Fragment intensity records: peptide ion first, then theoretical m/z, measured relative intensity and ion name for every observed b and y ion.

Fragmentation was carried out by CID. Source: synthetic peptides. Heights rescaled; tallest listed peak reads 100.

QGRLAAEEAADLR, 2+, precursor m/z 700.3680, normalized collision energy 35
<pre>
picco 288.203 int. 57 = y2
picco 428.220 int. 1 = b8++
picco 455.272 int. 2 = b4
picco 463.738 int. 2 = b9++
picco 499.257 int. 2 = b10++
picco 526.310 int. 2 = b5
picco 529.777 int. 1 = y10++
picco 545.304 int. 6 = y5
picco 597.347 int. 3 = b6
picco 607.828 int. 4 = y11++
picco 613.312 int. 2 = b12++
picco 636.339 int. 13 = y12++
picco 674.347 int. 6 = y6
picco 726.389 int. 5 = b7
picco 803.389 int. 2 = y7
picco 855.432 int. 7 = b8
picco 874.427 int. 3 = y8
picco 926.469 int. 1 = b9
picco 945.464 int. 2 = y9
picco 997.506 int. 2 = b10
picco 1058.548 int. 4 = y10
picco 1112.533 int. 100 = b11
picco 1225.617 int. 3 = b12
</pre>

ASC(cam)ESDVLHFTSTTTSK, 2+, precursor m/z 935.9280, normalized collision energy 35
<pre>
picco 319.107 int. 2 = b3
picco 335.193 int. 7 = y3
picco 436.240 int. 6 = y4
picco 436.722 int. 3 = y8++
picco 448.150 int. 5 = b4
picco 500.214 int. 3 = b9++
picco 505.251 int. 5 = y9++
picco 535.182 int. 3 = b5
picco 537.288 int. 7 = y5
picco 573.748 int. 2 = b10++
picco 611.327 int. 1 = y11++
picco 624.320 int. 23 = y6
picco 650.209 int. 10 = b6
picco 668.841 int. 2 = y12++
picco 712.357 int. 7 = y13++
picco 718.312 int. 3 = b13++
picco 725.368 int. 43 = y7
picco 749.277 int. 14 = b7
picco 768.835 int. 2 = b14++
picco 776.878 int. 2 = y14++
picco 819.359 int. 3 = b15++
picco 856.893 int. 29 = y15++
picco 862.361 int. 17 = b8
picco 862.875 int. 3 = b16++
picco 872.436 int. 64 = y8
picco 900.409 int. 15 = y16++
picco 999.420 int. 39 = b9
picco 1009.495 int. 100 = y9
picco 1122.579 int. 69 = y10
picco 1146.488 int. 34 = b10
picco 1221.647 int. 28 = y11
picco 1247.536 int. 19 = b11
picco 1334.568 int. 3 = b12
picco 1336.674 int. 14 = y12
picco 1423.706 int. 19 = y13
picco 1435.616 int. 3 = b13
picco 1536.663 int. 4 = b14
picco 1552.749 int. 3 = y14
picco 1637.711 int. 4 = b15
picco 1724.743 int. 5 = b16
</pre>

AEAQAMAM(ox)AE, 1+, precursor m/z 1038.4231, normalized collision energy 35
<pre>
picco 400.183 int. 3 = b4
picco 437.170 int. 4 = y4
picco 471.220 int. 3 = b5
picco 568.211 int. 10 = y5
picco 602.260 int. 18 = b6
picco 639.248 int. 14 = y6
picco 673.297 int. 24 = b7
picco 767.306 int. 10 = y7
picco 820.333 int. 67 = b8
picco 838.343 int. 16 = y8
picco 891.370 int. 100 = b9
</pre>

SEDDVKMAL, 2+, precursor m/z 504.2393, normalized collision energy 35
<pre>
picco 203.139 int. 9 = y2
picco 217.082 int. 36 = b2
picco 332.109 int. 12 = b3
picco 334.180 int. 5 = y3
picco 438.692 int. 10 = b8++
picco 447.136 int. 12 = b4
picco 460.723 int. 2 = y8++
picco 462.274 int. 39 = y4
picco 546.204 int. 25 = b5
picco 561.343 int. 17 = y5
picco 674.299 int. 4 = b6
picco 676.370 int. 17 = y6
picco 791.397 int. 100 = y7
picco 805.340 int. 14 = b7
picco 876.377 int. 47 = b8
</pre>

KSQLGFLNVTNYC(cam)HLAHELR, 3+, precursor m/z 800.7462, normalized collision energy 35
<pre>
picco 288.203 int. 16 = y2
picco 313.174 int. 6 = y5++
picco 344.193 int. 1 = b3
picco 369.716 int. 3 = y6++
picco 417.246 int. 9 = y3
picco 438.246 int. 6 = y7++
picco 457.277 int. 5 = b4
picco 494.285 int. 2 = b9++
picco 514.298 int. 4 = b5
picco 518.261 int. 5 = y8++
picco 544.809 int. 2 = b10++
picco 554.305 int. 23 = y4
picco 599.793 int. 6 = y9++
picco 625.342 int. 37 = y5
picco 656.814 int. 11 = y10++
picco 661.367 int. 8 = b6
picco 683.362 int. 4 = b12++
picco 707.338 int. 19 = y11++
picco 738.426 int. 24 = y6
picco 756.872 int. 11 = y12++
picco 763.377 int. 4 = b13++
picco 774.451 int. 8 = b7
picco 813.894 int. 7 = y13++
picco 831.906 int. 13 = b14++
picco 870.436 int. 31 = y14++
picco 875.485 int. 32 = y7
picco 888.494 int. 17 = b8
picco 923.967 int. 15 = b16++
picco 943.970 int. 22 = y15++
picco 972.481 int. 100 = y16++
picco 987.562 int. 9 = b9
picco 992.497 int. 12 = b17++
picco 1029.023 int. 48 = y17++
picco 1035.515 int. 20 = y8
picco 1057.018 int. 54 = b18++
picco 1088.610 int. 4 = b10
picco 1093.052 int. 23 = y18++
picco 1113.560 int. 13 = b19++
picco 1136.568 int. 98 = y19++
picco 1198.579 int. 9 = y9
picco 1202.653 int. 6 = b11
picco 1312.621 int. 6 = y10
picco 1365.716 int. 2 = b12
picco 1413.669 int. 8 = y11
picco 1512.738 int. 1 = y12
picco 1525.747 int. 2 = b13
picco 1626.781 int. 2 = y13
</pre>

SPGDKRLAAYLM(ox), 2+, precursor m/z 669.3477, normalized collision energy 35
<pre>
picco 242.114 int. 2 = b3
picco 279.137 int. 12 = y2
picco 357.140 int. 18 = b4
picco 442.201 int. 9 = y3
picco 448.751 int. 3 = b9++
picco 485.235 int. 8 = b5
picco 491.281 int. 23 = y8++
picco 513.238 int. 6 = y4
picco 530.283 int. 21 = b10++
picco 548.795 int. 6 = y9++
picco 577.305 int. 20 = y10++
picco 584.275 int. 3 = y5
picco 586.825 int. 100 = b11++
picco 625.832 int. 9 = y11++
picco 641.337 int. 11 = b6
picco 697.359 int. 2 = y6
picco 754.421 int. 5 = b7
picco 825.458 int. 18 = b8
picco 853.460 int. 6 = y7
picco 896.495 int. 24 = b9
picco 981.555 int. 24 = y8
picco 1059.558 int. 20 = b10
picco 1096.582 int. 5 = y9
picco 1153.603 int. 5 = y10
picco 1172.642 int. 12 = b11
</pre>

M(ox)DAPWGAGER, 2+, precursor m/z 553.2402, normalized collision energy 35
<pre>
picco 175.119 int. 1 = y1
picco 245.124 int. 3 = y5++
picco 263.070 int. 22 = b2
picco 334.107 int. 42 = b3
picco 361.183 int. 10 = y3
picco 386.690 int. 4 = y7++
picco 422.209 int. 6 = y8++
picco 431.159 int. 1 = b4
picco 432.220 int. 4 = y4
picco 489.242 int. 16 = y5
picco 617.239 int. 5 = b5
picco 674.260 int. 1 = b6
picco 675.321 int. 5 = y6
picco 745.297 int. 5 = b7
picco 772.374 int. 100 = y7
picco 843.411 int. 11 = y8
picco 931.361 int. 2 = b9
picco 958.438 int. 2 = y9
</pre>

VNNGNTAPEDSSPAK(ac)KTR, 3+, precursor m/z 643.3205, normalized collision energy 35
<pre>
picco 214.119 int. 6 = b2
picco 323.206 int. 1 = y5++
picco 328.162 int. 3 = b3
picco 371.732 int. 4 = y6++
picco 385.183 int. 3 = b4
picco 415.248 int. 3 = y7++
picco 458.764 int. 10 = y8++
picco 499.226 int. 5 = b5
picco 516.278 int. 5 = y9++
picco 574.367 int. 2 = y4
picco 580.799 int. 2 = y10++
picco 600.274 int. 4 = b6
picco 629.325 int. 70 = y11++
picco 664.844 int. 44 = y12++
picco 671.311 int. 1 = b7
picco 715.368 int. 35 = y13++
picco 742.457 int. 4 = y6
picco 772.389 int. 22 = y14++
picco 800.900 int. 45 = y15++
picco 826.897 int. 1 = b16++
picco 829.489 int. 2 = y7
picco 857.921 int. 100 = y16++
picco 897.406 int. 4 = b9
picco 914.943 int. 7 = y17++
picco 916.521 int. 3 = y8
picco 1012.433 int. 2 = b10
picco 1031.548 int. 1 = y9
picco 1257.643 int. 1 = y11
</pre>

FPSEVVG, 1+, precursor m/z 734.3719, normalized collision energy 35
<pre>
picco 245.128 int. 2 = b2
picco 332.160 int. 3 = b3
picco 461.203 int. 19 = b4
picco 490.251 int. 11 = y5
picco 560.271 int. 83 = b5
picco 587.304 int. 5 = y6
picco 659.340 int. 100 = b6
</pre>

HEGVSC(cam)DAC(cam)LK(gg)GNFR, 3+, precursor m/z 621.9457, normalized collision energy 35
<pre>
picco 255.619 int. 2 = b5++
picco 267.109 int. 11 = b2
picco 322.187 int. 7 = y2
picco 324.130 int. 2 = b3
picco 368.198 int. 11 = y5++
picco 393.148 int. 3 = b7++
picco 423.199 int. 15 = b4
picco 424.741 int. 20 = y6++
picco 428.666 int. 9 = b8++
picco 436.230 int. 7 = y3
picco 493.252 int. 100 = y4
picco 504.756 int. 20 = y7++
picco 508.682 int. 5 = b9++
picco 510.231 int. 8 = b5
picco 540.274 int. 36 = y8++
picco 565.224 int. 8 = b10++
picco 597.788 int. 2 = y9++
picco 670.261 int. 5 = b6
picco 677.803 int. 6 = y10++
picco 686.293 int. 14 = b11++
picco 714.803 int. 3 = b12++
picco 721.319 int. 14 = y11++
picco 735.390 int. 55 = y5
picco 770.853 int. 2 = y12++
picco 771.825 int. 5 = b13++
picco 785.288 int. 33 = b7
picco 799.364 int. 29 = y13++
picco 845.359 int. 6 = b14++
picco 848.474 int. 28 = y6
picco 856.325 int. 27 = b8
picco 863.885 int. 12 = y14++
picco 1008.504 int. 13 = y7
picco 1016.356 int. 18 = b9
picco 1079.542 int. 3 = y8
picco 1129.440 int. 15 = b10
picco 1194.568 int. 1 = y9
</pre>

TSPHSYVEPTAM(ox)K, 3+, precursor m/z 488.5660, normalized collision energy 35
<pre>
picco 189.087 int. 12 = b2
picco 282.147 int. 58 = y5++
picco 294.148 int. 2 = y2
picco 346.668 int. 3 = y6++
picco 365.185 int. 4 = y3
picco 386.685 int. 13 = b7++
picco 396.202 int. 2 = y7++
picco 423.199 int. 2 = b4
picco 451.206 int. 87 = b8++
picco 466.233 int. 7 = y4
picco 499.733 int. 4 = b9++
picco 550.256 int. 1 = b10++
picco 563.286 int. 99 = y5
picco 638.306 int. 100 = y11++
picco 659.293 int. 2 = b12++
picco 673.294 int. 4 = b6
picco 681.822 int. 2 = y12++
picco 692.328 int. 13 = y6
picco 772.362 int. 9 = b7
picco 791.397 int. 3 = y7
picco 901.405 int. 21 = b8
</pre>